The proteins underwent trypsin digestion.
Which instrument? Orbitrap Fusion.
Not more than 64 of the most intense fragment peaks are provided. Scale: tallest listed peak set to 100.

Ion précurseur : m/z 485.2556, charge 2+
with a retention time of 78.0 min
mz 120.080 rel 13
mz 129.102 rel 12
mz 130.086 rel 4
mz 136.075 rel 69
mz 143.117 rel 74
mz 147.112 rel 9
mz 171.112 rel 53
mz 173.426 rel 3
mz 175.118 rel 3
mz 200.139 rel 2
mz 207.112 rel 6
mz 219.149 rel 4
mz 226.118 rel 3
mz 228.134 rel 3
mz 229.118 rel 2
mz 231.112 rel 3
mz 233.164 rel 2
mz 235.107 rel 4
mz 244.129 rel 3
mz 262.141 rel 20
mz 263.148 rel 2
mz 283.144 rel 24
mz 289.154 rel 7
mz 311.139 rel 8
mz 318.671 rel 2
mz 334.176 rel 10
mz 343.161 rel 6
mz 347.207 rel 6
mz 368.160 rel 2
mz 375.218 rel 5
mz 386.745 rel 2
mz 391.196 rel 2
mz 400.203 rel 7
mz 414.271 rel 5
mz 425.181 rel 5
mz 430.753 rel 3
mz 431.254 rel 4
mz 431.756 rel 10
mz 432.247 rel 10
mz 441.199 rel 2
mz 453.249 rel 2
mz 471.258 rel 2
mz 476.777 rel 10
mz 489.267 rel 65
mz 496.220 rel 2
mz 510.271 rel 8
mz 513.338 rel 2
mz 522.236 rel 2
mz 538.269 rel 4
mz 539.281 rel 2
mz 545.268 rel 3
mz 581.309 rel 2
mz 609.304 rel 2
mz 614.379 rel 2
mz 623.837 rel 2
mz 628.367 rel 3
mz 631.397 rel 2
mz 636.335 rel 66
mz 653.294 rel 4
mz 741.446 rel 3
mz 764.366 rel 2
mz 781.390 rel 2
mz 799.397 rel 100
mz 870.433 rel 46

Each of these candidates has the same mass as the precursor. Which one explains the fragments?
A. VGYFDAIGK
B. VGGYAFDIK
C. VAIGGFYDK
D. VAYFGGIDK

D, VAYFGGIDK.

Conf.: 99%
What each peak is: {"147.112": "y1", "262.141": "y2", "375.218": "y3", "432.247": "y4", "489.267": "y5", "636.335": "y6", "318.671": "y6(2+)", "799.397": "y7", "400.203": "y7(2+)", "870.433": "y8", "171.112": "b2", "334.176": "b3", "538.269": "b5", "129.102": "y1-18", "130.086": "y1-17", "244.129": "y2-18", "471.258": "y5-18", "781.390": "y7-18", "391.196": "y7-18(2+)", "143.117": "a2", "510.271": "a5", "207.112": "int AY-28", "228.134": "int GGI", "229.118": "int ID", "235.107": "int AY", "283.144": "int YF-28", "311.139": "int YF", "343.161": "int GGID", "368.160": "int YFG", "425.181": "int YFGG", "120.080": "imm. F", "136.075": "imm. Y"}